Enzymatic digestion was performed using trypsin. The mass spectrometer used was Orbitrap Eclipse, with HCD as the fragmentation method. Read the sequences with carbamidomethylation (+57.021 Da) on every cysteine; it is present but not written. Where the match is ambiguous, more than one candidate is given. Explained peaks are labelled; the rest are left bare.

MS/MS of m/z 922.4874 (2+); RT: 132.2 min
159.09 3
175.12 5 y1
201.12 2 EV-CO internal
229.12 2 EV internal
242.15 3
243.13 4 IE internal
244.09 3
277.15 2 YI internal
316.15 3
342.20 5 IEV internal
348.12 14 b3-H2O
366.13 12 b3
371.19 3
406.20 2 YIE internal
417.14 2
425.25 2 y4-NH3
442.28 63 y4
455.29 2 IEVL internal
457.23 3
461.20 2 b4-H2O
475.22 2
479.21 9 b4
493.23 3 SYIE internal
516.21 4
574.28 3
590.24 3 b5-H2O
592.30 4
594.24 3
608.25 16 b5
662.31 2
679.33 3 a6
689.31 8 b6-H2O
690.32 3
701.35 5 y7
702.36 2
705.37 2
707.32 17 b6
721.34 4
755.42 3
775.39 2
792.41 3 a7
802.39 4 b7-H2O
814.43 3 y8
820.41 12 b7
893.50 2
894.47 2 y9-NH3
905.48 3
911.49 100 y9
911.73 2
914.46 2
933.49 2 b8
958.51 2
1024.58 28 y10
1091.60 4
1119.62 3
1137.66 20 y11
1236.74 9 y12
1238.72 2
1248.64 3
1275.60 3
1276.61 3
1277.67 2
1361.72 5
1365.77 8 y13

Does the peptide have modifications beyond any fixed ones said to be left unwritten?
Nope.

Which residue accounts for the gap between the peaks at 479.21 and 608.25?
Observed difference: 129.04. Matching residue: glutamate (E). Residue mass: 129.04.

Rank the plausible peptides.
DSYIEVLLPLGSDPGLR
Match confidence: 99%